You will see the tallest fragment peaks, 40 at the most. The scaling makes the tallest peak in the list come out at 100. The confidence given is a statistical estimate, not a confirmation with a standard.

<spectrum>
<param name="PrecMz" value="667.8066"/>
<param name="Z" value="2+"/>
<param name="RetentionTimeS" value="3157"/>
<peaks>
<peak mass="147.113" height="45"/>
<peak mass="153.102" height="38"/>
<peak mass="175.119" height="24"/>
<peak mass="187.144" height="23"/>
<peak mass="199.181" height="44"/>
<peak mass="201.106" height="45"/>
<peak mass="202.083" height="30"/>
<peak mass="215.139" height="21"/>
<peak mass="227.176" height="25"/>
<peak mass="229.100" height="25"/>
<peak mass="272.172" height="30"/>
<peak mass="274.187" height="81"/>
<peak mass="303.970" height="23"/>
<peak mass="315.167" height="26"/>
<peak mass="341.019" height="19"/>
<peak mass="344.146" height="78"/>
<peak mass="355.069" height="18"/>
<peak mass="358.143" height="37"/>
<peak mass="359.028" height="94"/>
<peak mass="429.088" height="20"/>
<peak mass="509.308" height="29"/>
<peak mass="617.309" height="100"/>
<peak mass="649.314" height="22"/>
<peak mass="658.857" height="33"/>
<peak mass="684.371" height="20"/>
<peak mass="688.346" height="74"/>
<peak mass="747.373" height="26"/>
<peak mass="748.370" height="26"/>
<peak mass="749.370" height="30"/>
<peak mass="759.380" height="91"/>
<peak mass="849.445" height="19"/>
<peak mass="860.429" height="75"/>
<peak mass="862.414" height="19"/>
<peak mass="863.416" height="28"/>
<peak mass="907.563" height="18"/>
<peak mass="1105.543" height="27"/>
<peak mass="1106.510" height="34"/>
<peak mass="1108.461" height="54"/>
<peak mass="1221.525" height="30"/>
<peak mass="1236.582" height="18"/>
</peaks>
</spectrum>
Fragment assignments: y1 175.119; y2 274.187; y5 617.309; y6 688.346; y7 759.380; y8 860.429; y11 1221.525; b3 344.146
ID: IDDMTAAPMDVR
Assignment confidence: 0.99
Chemical formula: C54H91N15O20S2
Monoisotopic mass: 1333.6006 Da
Intensity explained: 36%
Backbone bonds with an ion: 8 of 11
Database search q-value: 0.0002
Precursor neutral mass: 1333.599 Da

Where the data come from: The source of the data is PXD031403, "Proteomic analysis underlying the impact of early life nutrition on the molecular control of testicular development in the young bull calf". Sampled organism(s): Bos taurus. Sample details: material: testes parenchyma. Enzyme used for proteolysis: trypsin. Instrument: Q Exactive (fragmentation by HCD).